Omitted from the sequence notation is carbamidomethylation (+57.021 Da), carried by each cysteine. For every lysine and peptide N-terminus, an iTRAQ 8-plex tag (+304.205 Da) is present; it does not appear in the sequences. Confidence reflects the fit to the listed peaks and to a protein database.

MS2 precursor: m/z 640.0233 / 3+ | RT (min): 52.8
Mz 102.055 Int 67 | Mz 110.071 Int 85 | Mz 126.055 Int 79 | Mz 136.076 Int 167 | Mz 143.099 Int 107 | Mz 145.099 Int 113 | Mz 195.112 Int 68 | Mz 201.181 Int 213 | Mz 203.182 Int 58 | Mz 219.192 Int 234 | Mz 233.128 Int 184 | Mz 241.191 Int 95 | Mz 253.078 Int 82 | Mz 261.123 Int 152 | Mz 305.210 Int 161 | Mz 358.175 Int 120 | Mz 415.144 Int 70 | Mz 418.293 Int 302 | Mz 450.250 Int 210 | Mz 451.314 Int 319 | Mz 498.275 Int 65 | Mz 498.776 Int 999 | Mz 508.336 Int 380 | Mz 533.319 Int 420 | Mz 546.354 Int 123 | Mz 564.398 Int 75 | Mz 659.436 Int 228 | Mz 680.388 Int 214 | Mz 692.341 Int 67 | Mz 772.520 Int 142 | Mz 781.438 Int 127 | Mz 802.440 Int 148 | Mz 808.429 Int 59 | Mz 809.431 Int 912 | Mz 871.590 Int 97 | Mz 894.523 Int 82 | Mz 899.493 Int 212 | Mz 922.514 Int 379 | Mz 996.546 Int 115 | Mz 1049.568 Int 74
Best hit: LDFEIPPYMGK [0.99]
Chemical formula: C76[13C]14H140N18[15N]2O23S | Error: -2.6 ppm | From protein: Apolipoprotein D (C7M84_012501, A0A423SYK6) | Residues: 31-41 | Protein's organism: Penaeus vannamei | Measured neutral mass: 1917.048 Da | Residues whose order the peaks leave open: Y8-M9
Peak identities:
m/z 451.31: y1 +K
m/z 508.34: y2 +G
m/z 802.44: y4 +YM
m/z 899.49: y5 +P
m/z 450.25: y5^2
m/z 996.55: y6 +P
m/z 498.78: y6^2
m/z 418.29: b1 +L
m/z 533.32: b2 +D
m/z 680.39: b3 +F
m/z 809.43: b4 +E
m/z 922.51: b5 +I
m/z 781.44: a4
m/z 894.52: a5
m/z 195.11: int(PP)
m/z 233.13: int(PY-CO)
m/z 261.12: int(PY)
m/z 358.18: int(PPY)
m/z 102.06: E immonium
m/z 136.08: Y immonium
m/z 305.21: intact tag

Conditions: The sample was taken from Penaeus vannamei. Conditions of this sample: material: hepatopancreas; treatment: white spot syndrome virus infection; time: 12 h post infection. Digestion was done with trypsin. For these measurements the instrument was Q Exactive HF.